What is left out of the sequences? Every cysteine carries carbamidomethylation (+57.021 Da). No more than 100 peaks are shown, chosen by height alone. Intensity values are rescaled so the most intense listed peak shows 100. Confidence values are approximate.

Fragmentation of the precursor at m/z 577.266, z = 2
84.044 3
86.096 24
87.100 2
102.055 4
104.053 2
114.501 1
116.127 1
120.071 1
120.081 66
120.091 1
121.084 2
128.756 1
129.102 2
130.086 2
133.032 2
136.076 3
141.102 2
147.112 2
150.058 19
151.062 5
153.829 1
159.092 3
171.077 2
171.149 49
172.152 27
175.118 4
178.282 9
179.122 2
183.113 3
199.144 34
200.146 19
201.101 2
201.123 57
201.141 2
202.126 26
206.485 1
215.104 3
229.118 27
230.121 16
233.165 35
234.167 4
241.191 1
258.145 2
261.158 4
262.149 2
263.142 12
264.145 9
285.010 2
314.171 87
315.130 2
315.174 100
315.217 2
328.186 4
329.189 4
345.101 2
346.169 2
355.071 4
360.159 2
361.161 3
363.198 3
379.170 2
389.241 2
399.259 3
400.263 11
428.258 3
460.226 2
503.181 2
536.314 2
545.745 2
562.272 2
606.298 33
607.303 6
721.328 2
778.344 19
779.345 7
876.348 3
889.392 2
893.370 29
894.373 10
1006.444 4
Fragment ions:
* 175.118 = y1 +R
* 262.149 = y2 +S
* 363.198 = y3 +T
* 606.298 = y5 +GW
* 721.328 = y6 +D
* 361.161 = y6++
* 778.344 = y7 +G
* 893.370 = y8 +D
* 1006.444 = y9 +L
* 261.158 = b2 +FL
* 346.169 = y3-NH3
* 876.348 = y8-NH3
* 233.165 = a2
* 345.101 = internal DGDG
* 86.096 = imm. L/I
* 120.081 = imm. F
* 159.092 = imm. W
* 87.100 = imm. L/I M+1
* 121.084 = imm. F M+1
* 234.167 = a2 M+1
* 607.303 = y5 M+1
* 779.345 = y7 M+1
* 894.373 = y8 M+1
Suggested sequence: FLDGDGWTSR 0.99
Calculated monoisotopic mass: 1152.5200 Da
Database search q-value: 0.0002
Protein: Calreticulin (CALR, P27797)
Organism: Homo sapiens
Neutral mass: 1152.517 Da
Termini: one end was not made by the enzyme
Order not shown by the fragments: G6-W7

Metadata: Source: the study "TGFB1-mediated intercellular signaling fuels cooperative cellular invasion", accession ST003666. Sampled organism(s): Homo sapiens. Conditioned media from leader and follower cultures; label-free LC-MS/MS proteomics on Orbitrap Fusion Lumos, searched against human UniProtKB/Swiss-Prot. The sample: material: conditioned medium; strain: leader subpopulation. Digestion of the proteins employed trypsin. The mass spectrometer used was Thermo Orbitrap Fusion Lumos Tribrid, with HCD as the fragmentation method.